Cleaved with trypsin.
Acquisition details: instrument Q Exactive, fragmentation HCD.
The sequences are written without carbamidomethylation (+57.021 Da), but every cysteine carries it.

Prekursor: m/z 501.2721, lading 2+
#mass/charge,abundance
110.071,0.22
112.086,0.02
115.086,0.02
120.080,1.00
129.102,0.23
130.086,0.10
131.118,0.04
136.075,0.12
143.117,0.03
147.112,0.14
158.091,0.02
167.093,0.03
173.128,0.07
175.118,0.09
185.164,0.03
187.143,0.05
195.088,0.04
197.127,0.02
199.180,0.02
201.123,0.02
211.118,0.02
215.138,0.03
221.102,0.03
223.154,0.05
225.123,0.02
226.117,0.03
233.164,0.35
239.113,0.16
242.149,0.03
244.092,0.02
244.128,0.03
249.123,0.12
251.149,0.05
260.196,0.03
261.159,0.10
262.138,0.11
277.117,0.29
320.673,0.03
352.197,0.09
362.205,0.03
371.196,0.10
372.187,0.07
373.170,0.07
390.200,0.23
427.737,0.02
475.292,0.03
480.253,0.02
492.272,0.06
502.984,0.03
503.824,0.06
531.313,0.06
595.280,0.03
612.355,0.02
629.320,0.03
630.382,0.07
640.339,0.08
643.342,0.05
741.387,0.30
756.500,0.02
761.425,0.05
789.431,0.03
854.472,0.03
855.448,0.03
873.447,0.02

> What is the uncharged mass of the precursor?
1000.530 Da, found by subtracting 1.00728 from the m/z and multiplying the difference by 2.

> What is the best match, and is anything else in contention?
FITHLQDK (very high)

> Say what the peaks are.
y1+ +K: 147.11
y2+ +D: 262.14
y3+ +Q: 390.20
y5+ +HL: 640.34
y5++: 320.67
y6+ +T: 741.39
y6++: 371.20
y7+ +I: 854.47
y7++: 427.74
b2+ +FI: 261.16
b3+ +T: 362.21
b5+ +HL: 612.36
y1-H2O+: 129.10
y1-NH3+: 130.09
y2-H2O+: 244.13
y3-H2O+: 372.19
y3-NH3+: 373.17
a2+: 233.16
p-H2O++: 492.27
int. IT-CO: 187.14
int. IT-H2O: 197.13
int. TH-CO: 211.12
int. IT: 215.14
int. TH-H2O: 221.10
int. HL-CO: 223.15
int. TH: 239.11
int. LQ: 242.15
int. QD: 244.09
int. HL: 251.15
int. ITH: 352.20
int. THLQ: 480.25
imm. H: 110.07
imm. F: 120.08

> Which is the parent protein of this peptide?
AT-rich interactive domain-containing protein 2 (ARID2, Q68CP9), residues 1682 to 1689.

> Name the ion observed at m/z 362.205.
m/z 362.205 = b3+; the first 3 residues (FIT), charge 1+.

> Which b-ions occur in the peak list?
b2, b3 and b5.

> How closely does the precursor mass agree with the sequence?
Referenced to the computed m/z of 501.2744, the error is -4.5 ppm.